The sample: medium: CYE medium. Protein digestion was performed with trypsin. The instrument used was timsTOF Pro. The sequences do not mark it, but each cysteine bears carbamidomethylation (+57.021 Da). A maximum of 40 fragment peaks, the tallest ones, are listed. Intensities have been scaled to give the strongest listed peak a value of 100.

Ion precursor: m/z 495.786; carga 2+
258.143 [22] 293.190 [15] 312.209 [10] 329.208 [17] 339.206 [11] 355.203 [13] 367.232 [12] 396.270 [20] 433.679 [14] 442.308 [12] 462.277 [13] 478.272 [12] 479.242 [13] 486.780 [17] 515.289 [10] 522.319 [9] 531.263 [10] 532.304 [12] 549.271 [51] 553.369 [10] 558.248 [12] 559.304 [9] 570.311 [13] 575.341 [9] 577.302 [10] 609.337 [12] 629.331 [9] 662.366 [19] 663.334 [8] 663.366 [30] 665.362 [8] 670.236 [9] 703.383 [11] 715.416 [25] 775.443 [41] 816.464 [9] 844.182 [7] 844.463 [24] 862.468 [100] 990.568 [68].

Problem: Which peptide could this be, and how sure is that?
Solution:
1) KSLIAMAEK [almost certain]

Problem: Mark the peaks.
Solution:
- 549.271: y5
- 662.366: y6
- 775.443: y7
- 862.468: y8
- 442.308: b4
- 715.416: b7
- 844.463: b8
- 258.143: y2-H2O
- 531.263: y5-H2O
- 816.464: a8
- 486.780: precursor-H2O 2+
- 990.568: precursor

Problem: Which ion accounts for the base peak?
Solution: The identity of the m/z 862.468 peak is y8: the last 8 residues (SLIAMAEK), charge 1+.

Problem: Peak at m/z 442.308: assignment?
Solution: What appears at m/z 442.308 is b4, namely the first 4 residues (KSLI), charge 1+.

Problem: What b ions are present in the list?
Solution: b4, b7 and b8.

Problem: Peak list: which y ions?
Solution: y5, y6, y7 and y8.